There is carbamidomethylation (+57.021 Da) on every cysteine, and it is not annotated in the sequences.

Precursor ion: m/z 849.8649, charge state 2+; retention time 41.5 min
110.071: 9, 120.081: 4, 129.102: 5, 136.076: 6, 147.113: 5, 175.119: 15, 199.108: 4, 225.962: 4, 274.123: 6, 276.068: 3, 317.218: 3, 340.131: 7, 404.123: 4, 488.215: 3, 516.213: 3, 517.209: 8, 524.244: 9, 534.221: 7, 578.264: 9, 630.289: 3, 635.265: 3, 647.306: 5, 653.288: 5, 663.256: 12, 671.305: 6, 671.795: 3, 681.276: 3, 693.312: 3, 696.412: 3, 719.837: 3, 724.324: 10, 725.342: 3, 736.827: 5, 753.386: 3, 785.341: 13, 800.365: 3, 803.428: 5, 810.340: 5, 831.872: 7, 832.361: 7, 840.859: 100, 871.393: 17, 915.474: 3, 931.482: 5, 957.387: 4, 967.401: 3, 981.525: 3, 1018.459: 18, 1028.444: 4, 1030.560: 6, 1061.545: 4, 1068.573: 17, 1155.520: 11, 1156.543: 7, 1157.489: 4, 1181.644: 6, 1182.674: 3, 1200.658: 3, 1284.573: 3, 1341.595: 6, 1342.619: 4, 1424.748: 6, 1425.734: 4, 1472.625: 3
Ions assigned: [(175.119, "y1 +R"), (524.244, "y4 +SFD"), (653.288, "y5 +E"), (724.324, "y6 +A"), (871.393, "y7 +F"), (1018.459, "y8 +F"), (1155.520, "y9 +H"), (578.264, "y9++"), (1284.573, "y10 +E"), (1341.595, "y11 +G"), (671.305, "y11++"), (1472.625, "y12 +M"), (785.341, "y13++ +P"), (340.131, "b3-H2O"), (663.256, "b6-H2O"), (957.387, "b8-H2O"), (199.108, "a2"), (840.859, "precursor-H2O++"), (110.071, "immonium H"), (120.081, "immonium F")]
Possible identities:
- EPMGEHFFAESFDR, very high, 99%
Modified residues: none; Chemical formula: C76H103N19O24S; Theoretical neutral mass: 1697.7144 Da; Matched intensity: 57%; Bond coverage: 11 of 13; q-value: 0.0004; Peptide ends: one end was not made by the enzyme; Residues the ladder does not order: S11-D13

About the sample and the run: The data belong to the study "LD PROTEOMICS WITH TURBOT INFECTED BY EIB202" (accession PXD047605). The sample was sourced from Scophthalmus maximus. Recorded for this sample: material: liver lipid droplets; time: 48 hours post-injection; treatment: PBS injection (control). Digestion: trypsin. How were the spectra acquired? On Q Exactive HF, using HCD.